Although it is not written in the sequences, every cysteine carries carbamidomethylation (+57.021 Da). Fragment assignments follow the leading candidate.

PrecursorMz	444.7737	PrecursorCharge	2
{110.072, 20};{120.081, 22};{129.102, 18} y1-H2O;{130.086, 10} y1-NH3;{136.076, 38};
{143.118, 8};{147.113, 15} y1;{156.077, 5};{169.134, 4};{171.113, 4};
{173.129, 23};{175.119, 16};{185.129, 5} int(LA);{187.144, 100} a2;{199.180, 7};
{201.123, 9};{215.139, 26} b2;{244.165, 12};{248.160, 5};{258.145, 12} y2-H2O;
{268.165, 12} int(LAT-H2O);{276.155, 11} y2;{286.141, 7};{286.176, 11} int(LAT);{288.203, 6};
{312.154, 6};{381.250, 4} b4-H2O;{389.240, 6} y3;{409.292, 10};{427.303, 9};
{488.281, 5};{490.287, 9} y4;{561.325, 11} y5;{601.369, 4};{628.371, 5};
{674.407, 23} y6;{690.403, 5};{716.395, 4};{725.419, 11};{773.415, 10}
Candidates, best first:
- TLLATIEK (high)
Modifications: none
Formula: C40H73N9O13
Precursor error: +0.1 ppm
Share of listed intensity explained: 52%
Neutral mass: 887.533 Da

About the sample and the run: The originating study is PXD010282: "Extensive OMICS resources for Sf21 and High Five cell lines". The study's record names Spodoptera frugiperda and Trichoplusia ni. The enzyme used for digestion was trypsin. Note that fragments of known charge are reported as if singly charged.